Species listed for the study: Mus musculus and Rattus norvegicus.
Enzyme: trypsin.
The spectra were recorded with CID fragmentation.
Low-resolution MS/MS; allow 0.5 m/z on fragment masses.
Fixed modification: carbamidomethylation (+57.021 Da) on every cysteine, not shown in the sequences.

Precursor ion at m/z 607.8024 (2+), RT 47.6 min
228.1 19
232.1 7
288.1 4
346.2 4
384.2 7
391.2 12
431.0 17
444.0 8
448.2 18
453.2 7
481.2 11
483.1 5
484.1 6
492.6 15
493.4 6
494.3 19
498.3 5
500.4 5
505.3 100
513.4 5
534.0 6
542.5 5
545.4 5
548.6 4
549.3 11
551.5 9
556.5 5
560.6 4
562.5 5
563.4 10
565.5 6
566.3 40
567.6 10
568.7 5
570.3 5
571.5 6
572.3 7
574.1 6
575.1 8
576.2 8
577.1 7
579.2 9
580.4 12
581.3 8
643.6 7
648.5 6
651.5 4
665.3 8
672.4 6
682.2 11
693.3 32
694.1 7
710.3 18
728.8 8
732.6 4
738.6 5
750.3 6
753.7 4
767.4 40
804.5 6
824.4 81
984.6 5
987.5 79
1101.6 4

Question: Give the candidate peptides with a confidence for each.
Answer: LNYGYVGCIR, confident

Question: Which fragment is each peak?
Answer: b_2 at 228.1; y_2 at 288.1; b_3 at 391.2; y_3 or b_4 at 448.2; y_8++ at 494.3; y_4 at 505.3; y_9++ at 551.5; b_6-NH3 at 693.3; b_6-NH3 M+1 at 694.1; b_6 at 710.3; y_6 at 767.4; y_7 at 824.4; y_8 at 987.5; y_9 at 1101.6